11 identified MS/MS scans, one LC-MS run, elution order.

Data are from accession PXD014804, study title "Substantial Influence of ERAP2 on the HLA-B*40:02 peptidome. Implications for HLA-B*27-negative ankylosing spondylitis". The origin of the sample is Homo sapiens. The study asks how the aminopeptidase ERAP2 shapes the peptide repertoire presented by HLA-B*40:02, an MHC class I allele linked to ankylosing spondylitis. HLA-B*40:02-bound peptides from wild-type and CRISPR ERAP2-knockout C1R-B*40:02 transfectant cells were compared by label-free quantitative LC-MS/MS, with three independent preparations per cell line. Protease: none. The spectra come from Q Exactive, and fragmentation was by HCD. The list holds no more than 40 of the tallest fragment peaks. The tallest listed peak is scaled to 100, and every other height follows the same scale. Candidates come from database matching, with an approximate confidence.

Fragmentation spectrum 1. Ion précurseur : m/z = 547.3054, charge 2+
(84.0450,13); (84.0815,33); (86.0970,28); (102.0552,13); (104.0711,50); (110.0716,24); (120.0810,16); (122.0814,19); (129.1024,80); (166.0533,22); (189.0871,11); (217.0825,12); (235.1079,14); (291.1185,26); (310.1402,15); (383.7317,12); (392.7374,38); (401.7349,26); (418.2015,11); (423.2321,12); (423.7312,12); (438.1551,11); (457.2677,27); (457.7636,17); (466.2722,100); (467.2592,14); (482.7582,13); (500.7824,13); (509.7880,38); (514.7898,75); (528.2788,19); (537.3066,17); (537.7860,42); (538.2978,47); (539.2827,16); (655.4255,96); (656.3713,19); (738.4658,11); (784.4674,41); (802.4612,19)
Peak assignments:
y3: 310.1402
b4: 528.2788
b5: 656.3713
b6: 784.4674
b6++: 392.7374
b7++: 466.2722
b8++: 509.7880
b6-H2O++: 383.7317
b7-H2O++: 457.2677
b7-NH3++: 457.7636
b8-H2O++: 500.7824
precursor-H2O++: 538.2978
imm E-H2O: 84.0450
imm K-NH3: 84.0815
imm L/I: 86.0970
imm E: 102.0552
imm F: 120.0810
Rank 1: RELEKKFSG
Confidence: confident
Modifications: none
Formula: C48H80N14O15
Monoisotopic mass: 1092.5928 Da
Error: +3.2 ppm

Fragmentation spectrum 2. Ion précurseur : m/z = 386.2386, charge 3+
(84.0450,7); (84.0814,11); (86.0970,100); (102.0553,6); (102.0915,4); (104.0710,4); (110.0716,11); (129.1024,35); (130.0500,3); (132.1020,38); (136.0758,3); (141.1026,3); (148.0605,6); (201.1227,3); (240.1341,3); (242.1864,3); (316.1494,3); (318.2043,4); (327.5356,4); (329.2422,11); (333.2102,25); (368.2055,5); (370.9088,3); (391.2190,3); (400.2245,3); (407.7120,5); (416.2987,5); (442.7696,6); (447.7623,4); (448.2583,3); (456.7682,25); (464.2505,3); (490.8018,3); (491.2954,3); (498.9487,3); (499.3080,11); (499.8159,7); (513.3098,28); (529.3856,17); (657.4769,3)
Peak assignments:
y1: 132.1020
b6++: 400.2245
b7++: 456.7682
b8++: 513.3098
b6-H2O++: 391.2190
b7-H2O++: 447.7623
b7-NH3++: 448.2583
imm E-H2O: 84.0450
imm K-NH3: 84.0814
imm L/I: 86.0970
imm E: 102.0553
Rank 1: REKQKELIL
Confidence: probable
Modifications: none
Formula: C51H93N15O15
Monoisotopic mass: 1155.6976 Da
Error: -3.1 ppm

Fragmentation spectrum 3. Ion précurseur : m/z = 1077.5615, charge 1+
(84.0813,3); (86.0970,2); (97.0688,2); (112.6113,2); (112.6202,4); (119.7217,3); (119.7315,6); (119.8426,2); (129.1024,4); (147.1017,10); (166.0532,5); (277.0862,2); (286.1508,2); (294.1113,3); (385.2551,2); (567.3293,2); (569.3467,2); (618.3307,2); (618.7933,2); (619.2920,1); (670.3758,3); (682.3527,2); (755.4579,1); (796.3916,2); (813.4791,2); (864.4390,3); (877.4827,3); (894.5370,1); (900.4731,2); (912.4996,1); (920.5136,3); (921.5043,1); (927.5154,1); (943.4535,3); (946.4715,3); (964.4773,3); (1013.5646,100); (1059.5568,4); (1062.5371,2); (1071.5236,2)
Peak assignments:
y7: 877.4827
b5: 569.3467
b6: 670.3758
b8: 946.4715
y7-CH4SO: 813.4791
precursor-CH4SO: 1013.5646
precursor-H2O: 1059.5568
imm L/I: 86.0970
Rank 1: AEVLRTM[+15.9949]EL
Confidence: probable
Modifications: oxidation on M7
Formula: C45H80N12O16S
Monoisotopic mass: 1076.5536 Da
Error: +0.6 ppm

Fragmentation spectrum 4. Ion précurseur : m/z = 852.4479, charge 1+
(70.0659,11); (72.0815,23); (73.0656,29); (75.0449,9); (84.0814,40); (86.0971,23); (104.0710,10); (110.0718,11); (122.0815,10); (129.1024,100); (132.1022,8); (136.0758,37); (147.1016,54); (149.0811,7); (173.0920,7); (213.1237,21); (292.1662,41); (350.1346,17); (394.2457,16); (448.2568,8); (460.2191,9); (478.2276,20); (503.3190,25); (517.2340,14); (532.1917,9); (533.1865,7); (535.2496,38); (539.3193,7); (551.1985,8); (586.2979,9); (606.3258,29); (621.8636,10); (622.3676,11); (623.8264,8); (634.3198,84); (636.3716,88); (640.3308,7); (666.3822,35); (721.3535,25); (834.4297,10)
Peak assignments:
y1: 132.1022
y5: 503.3190
y6: 666.3822
b3: 350.1346
b4: 478.2276
b5: 535.2496
b6: 634.3198
b7: 721.3535
b4-H2O: 460.2191
a6: 606.3258
precursor-H2O: 834.4297
int YKGV: 448.2568
imm V: 72.0815
imm K-NH3: 84.0814
imm L/I: 86.0971
imm Y: 136.0758
Rank 1: ADYKGVSL
Confidence: confident
Modifications: none
Formula: C38H61N9O13
Monoisotopic mass: 851.4389 Da
Error: +2.0 ppm

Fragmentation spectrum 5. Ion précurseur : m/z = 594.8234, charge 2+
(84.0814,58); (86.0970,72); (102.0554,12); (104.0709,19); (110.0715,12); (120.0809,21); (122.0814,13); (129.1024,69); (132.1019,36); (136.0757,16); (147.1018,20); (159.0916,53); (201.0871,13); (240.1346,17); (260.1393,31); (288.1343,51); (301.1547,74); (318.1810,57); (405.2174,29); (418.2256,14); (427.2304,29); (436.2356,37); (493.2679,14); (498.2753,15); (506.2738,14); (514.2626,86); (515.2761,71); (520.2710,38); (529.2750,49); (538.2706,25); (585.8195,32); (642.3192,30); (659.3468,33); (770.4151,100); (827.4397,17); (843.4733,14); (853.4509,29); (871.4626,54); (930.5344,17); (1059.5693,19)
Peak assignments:
y1: 132.1019
y2: 318.1810
b4: 514.2626
b5: 642.3192
b6: 770.4151
b7: 871.4626
b7++: 436.2356
b8++: 529.2750
b7-H2O: 853.4509
b7-H2O++: 427.2304
b8-H2O++: 520.2710
a7: 843.4733
precursor-H2O++: 585.8195
int TW-CO: 260.1393
int TW: 288.1343
imm K-NH3: 84.0814
imm L/I: 86.0970
imm E: 102.0554
imm W: 159.0916
Rank 1: RELDQKTWL
Confidence: confident
Modifications: none
Formula: C53H85N15O16
Monoisotopic mass: 1187.6299 Da
Error: +2.0 ppm

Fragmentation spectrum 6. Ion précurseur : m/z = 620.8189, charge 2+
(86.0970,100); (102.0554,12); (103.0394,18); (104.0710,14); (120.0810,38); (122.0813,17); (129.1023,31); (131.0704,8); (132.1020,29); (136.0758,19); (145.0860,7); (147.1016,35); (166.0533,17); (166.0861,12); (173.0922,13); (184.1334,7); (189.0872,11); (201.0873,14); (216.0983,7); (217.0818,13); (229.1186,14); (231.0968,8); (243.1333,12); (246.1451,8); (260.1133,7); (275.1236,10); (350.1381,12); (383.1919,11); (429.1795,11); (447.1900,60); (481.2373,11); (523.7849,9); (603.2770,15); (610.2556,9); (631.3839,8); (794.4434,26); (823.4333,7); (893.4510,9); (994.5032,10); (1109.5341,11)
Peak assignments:
y1: 166.0533
y3: 350.1381
y4: 447.1900
y5: 610.2556
b5: 631.3839
b6: 794.4434
y2-CH4SO: 189.0872
y4-CH4SO: 383.1919
y4-H2O: 429.1795
int EL: 243.1333
imm L/I: 86.0970
imm E: 102.0554
imm F: 120.0810
imm Y: 136.0758
Rank 1: KELLFYPPSM[+15.9949]
Confidence: probable
Modifications: oxidation on M10
Formula: C59H89N11O16S
Monoisotopic mass: 1239.6209 Da
Error: +1.9 ppm

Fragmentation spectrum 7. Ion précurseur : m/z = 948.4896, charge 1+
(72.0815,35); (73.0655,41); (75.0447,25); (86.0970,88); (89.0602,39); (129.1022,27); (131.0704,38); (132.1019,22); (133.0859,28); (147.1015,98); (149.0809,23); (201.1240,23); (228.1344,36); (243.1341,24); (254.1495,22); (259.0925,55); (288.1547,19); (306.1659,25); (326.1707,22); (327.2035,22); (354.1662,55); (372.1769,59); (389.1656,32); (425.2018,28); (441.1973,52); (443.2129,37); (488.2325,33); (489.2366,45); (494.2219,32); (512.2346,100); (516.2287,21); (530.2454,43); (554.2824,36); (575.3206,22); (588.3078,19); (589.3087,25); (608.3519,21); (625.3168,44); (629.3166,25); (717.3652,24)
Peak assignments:
y1: 132.1019
y3: 306.1659
b2: 259.0925
b3: 372.1769
b4: 443.2129
b5: 530.2454
y2-H2O: 201.1240
y3-H2O: 288.1547
b4-H2O: 425.2018
b5-H2O: 512.2346
b6-H2O: 625.3168
imm L/I: 86.0970
Rank 1: EEIASISSL
Confidence: confident
Modifications: none
Formula: C40H69N9O17
Monoisotopic mass: 947.4811 Da
Error: +1.2 ppm

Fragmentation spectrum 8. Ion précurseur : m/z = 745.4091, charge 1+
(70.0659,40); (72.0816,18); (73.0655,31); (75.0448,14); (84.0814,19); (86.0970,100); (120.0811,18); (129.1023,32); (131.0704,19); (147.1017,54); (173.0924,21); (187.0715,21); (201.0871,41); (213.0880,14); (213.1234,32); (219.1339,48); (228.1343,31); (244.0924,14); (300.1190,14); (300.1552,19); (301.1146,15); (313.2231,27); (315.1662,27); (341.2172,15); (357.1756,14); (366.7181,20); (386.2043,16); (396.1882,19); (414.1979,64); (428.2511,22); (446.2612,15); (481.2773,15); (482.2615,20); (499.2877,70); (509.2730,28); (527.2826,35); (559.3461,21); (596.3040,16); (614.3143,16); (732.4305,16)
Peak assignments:
y2: 219.1339
y5: 446.2612
y6: 559.3461
b2: 187.0715
b3: 300.1552
b4: 357.1756
b5: 414.1979
b6: 527.2826
b7: 614.3143
y5-H2O: 428.2511
b5-H2O: 396.1882
b6-H2O: 509.2730
b7-H2O: 596.3040
a5: 386.2043
a6: 499.2877
int IGG: 228.1343
int GGLS: 315.1662
int IGGL: 341.2172
imm L/I: 86.0970
Rank 1: GEIGGLSL
Confidence: probable
Modifications: none
Formula: C32H56N8O12
Monoisotopic mass: 744.4018 Da
Error: +0.1 ppm

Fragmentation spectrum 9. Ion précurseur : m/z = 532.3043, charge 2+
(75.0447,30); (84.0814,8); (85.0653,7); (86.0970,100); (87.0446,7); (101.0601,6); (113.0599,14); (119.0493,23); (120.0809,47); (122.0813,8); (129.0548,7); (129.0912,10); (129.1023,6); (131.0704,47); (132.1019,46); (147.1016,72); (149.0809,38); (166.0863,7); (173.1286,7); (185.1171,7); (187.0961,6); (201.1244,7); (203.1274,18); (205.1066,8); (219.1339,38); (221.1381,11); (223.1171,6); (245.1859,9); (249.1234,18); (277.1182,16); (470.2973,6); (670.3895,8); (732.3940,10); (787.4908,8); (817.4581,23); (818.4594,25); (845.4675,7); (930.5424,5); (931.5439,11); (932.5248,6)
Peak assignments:
y1: 132.1019
y2: 219.1339
y7: 787.4908
b2: 277.1182
b6: 732.3940
b7: 845.4675
y2-H2O: 201.1244
a2: 249.1234
int KDLL: 470.2973
imm K-NH3: 84.0814
imm L/I: 86.0970
imm F: 120.0809
Rank 1: FEVKDLLSL
Confidence: confident
Modifications: none
Formula: C50H82N10O15
Monoisotopic mass: 1062.5961 Da
Error: -1.9 ppm

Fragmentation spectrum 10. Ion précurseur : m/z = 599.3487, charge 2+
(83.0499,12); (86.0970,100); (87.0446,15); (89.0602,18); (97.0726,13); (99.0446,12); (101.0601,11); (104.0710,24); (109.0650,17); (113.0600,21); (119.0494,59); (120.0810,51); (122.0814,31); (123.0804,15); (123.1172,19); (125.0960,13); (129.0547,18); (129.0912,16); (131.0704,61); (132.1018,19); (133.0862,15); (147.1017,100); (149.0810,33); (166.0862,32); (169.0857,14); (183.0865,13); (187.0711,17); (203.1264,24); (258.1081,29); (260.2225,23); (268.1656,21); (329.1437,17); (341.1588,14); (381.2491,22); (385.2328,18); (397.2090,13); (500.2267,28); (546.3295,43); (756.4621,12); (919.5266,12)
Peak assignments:
y1: 166.0862
y5: 546.3295
y7: 756.4621
b2: 187.0711
b3: 258.1081
b4: 329.1437
b10: 919.5266
int LPG: 268.1656
int LPGL: 381.2491
imm L/I: 86.0970
imm F: 120.0810
Rank 1: GEAALPLPGLLF
Confidence: confident
Modifications: none
Formula: C58H92N12O15
Monoisotopic mass: 1196.6805 Da
Error: +1.9 ppm

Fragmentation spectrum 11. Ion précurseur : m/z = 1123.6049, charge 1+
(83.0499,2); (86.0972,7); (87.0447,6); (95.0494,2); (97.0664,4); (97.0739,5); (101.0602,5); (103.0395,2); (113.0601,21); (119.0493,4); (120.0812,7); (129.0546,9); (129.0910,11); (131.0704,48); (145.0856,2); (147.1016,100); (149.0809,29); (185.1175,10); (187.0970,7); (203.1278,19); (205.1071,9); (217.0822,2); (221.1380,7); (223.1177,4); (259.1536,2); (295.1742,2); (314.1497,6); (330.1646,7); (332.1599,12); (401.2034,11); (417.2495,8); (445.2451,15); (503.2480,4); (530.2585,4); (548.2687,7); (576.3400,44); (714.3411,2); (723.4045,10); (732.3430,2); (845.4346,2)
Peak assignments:
y5: 576.3400
y6: 723.4045
b2: 217.0822
b3: 330.1646
b4: 401.2034
b5: 548.2687
b7: 732.3430
b5-H2O: 530.2585
b7-H2O: 714.3411
int FPS-H2O: 314.1497
int FPS: 332.1599
int PSFL: 445.2451
imm L/I: 86.0972
imm F: 120.0812
Rank 1: SELAFPSFLL
Confidence: confident
Modifications: none
Formula: C55H82N10O15
Monoisotopic mass: 1122.5961 Da
Error: +1.3 ppm